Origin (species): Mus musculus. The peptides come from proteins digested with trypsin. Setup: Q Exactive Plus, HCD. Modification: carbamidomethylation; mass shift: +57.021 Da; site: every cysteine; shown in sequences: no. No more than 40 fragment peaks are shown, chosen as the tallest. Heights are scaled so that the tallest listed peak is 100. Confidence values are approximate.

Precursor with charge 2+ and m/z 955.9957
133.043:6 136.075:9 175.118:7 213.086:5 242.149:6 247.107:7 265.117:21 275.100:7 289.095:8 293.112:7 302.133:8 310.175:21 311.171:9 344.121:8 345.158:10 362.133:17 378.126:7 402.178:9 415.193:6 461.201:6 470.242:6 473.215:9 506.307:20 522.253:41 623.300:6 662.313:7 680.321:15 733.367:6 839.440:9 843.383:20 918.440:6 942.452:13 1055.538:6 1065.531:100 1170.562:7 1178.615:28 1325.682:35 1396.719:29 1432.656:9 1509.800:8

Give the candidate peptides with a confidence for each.
1. LGACLAFLPEAFDFIAR | 99%

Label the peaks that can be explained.
133.043 imm(C(cam)), 175.118 y1, 242.149 b3, 289.095 int GAC, 345.158 int ACL, 402.178 b4, 506.307 y4, 733.367 b7, 839.440 y7, 1065.531 y9, 1178.615 y10, 1325.682 y11, 1396.719 y12, 1509.800 y13

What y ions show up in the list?
y1, y4, y7, y9, y10, y11, y12 and y13.